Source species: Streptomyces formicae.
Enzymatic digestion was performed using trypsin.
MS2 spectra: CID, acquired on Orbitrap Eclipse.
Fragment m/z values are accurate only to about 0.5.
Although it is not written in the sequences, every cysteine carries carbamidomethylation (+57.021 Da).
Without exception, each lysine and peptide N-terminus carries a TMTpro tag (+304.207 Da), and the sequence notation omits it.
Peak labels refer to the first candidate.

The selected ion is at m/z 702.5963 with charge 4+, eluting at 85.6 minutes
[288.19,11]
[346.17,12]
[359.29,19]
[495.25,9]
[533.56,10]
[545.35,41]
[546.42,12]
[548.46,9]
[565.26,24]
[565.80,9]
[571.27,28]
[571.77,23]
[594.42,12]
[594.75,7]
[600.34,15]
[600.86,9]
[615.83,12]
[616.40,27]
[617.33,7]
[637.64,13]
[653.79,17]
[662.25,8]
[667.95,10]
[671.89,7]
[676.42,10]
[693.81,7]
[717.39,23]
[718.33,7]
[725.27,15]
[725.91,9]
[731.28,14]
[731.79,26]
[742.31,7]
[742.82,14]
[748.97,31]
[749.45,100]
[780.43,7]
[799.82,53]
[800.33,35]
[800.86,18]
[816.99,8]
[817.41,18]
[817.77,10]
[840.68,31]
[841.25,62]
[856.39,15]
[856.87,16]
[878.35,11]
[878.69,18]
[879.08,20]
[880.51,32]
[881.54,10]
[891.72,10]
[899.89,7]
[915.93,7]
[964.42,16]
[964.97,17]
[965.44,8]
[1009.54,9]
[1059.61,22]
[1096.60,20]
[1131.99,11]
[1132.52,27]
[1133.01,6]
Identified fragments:
288.19,y2 +LR
359.29,y3 +A
545.35,y4 +W
616.40,y5 +A
717.39,y6 +T
880.51,y7 +Y
1009.54,y8 +E
1096.60,y9 +S
742.31,b11++
799.82,b12++ +D
856.39,b13++ +I
899.89,b14++ +S
964.42,b15++ +E
1131.99,b18++ +YTA
546.42,y4 13C
617.33,y5 13C
718.33,y6 13C
881.54,y7 13C
Peptide call: HPLCTSEPDAADISEYTAWALR (prob. 99%)
Chemical formula: C117[13C]7H188N30[15N]2O40S; Intensity explained: 29%; Backbone bonds with an ion: 10 of 21; Source protein: non-specific serine/threonine protein kinase (KY5_2389c, A0A291Q7F2); Protein positions: 333-354